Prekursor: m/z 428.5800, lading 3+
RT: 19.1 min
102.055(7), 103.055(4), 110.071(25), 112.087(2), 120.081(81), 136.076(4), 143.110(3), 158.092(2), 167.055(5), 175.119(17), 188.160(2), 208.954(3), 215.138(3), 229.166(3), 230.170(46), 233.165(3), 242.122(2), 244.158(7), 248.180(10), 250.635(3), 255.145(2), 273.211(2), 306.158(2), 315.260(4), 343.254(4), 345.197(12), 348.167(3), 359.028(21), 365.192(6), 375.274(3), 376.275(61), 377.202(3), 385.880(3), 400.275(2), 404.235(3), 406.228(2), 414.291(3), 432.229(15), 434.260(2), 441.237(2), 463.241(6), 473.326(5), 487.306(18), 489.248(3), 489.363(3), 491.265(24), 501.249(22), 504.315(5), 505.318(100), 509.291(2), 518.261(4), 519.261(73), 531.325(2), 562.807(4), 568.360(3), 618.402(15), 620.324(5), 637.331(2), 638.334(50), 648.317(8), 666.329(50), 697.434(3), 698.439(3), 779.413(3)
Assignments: {"376.275": "y1 +K[TMT6plex]", "505.318": "y2 +E", "618.402": "y3 +I", "345.197": "b1 +[TMT6plex]-D", "432.229": "b2 +S", "519.261": "b3 +S", "666.329": "b4 +F", "779.413": "b5 +I", "487.306": "y2-H2O", "244.158": "y2-H2O^2+", "501.249": "b3-H2O", "648.317": "b4-H2O", "404.235": "a2", "491.265": "a3", "638.334": "a4", "102.055": "imm(E)", "120.081": "imm(F)", "230.170": "intact tag"}
Top candidate: [TMT6plex]-DSSFIEK[TMT6plex] [0.99]
PTMs: a TMT 6/10/11-plex tag on the N-terminus and a TMT 6/10/11-plex tag on K7
Cleavages seen: 6 of 6
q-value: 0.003
Species: Gallus gallus
Residues whose order the peaks leave open: none

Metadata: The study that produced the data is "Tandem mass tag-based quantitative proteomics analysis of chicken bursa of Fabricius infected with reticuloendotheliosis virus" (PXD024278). Sampled organism(s): Gallus gallus. Experimental condition: strain: specific-pathogen-free chicken; material: bursa of Fabricius; fraction: 8. The enzyme used for digestion was trypsin. Spectra were acquired by HCD fragmentation; the instrument was Q Exactive Plus.